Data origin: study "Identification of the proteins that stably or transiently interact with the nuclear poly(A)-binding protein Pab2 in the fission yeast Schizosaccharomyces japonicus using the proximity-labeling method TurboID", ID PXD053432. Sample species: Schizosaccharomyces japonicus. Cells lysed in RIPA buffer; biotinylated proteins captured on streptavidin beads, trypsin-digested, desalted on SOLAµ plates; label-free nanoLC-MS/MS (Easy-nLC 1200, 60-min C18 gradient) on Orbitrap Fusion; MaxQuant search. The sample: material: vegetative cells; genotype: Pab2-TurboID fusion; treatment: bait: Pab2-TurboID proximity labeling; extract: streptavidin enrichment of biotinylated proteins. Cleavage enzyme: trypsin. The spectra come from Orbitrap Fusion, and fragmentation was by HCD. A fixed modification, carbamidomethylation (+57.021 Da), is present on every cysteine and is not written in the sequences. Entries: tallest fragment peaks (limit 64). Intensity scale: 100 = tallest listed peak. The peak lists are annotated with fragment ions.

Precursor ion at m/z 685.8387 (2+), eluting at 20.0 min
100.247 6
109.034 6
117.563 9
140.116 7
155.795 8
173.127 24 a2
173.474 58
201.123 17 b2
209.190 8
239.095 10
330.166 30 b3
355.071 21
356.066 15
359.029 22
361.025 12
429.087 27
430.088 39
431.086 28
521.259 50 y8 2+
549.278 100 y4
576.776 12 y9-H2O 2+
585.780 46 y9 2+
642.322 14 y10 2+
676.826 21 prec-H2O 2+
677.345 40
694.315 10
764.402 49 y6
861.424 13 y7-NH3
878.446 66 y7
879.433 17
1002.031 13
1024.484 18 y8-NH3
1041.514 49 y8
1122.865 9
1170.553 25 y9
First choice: SLEYNSKPNYR
How sure: 99%
Could also be: none
Modified residues: none
Chemical formula: C60H91N17O20
Precursor error: +0.2 ppm
Explained intensity: 59%
Bonds covered: 6 of 10
Species: Schizosaccharomyces japonicus
Precursor neutral mass: 1369.663 Da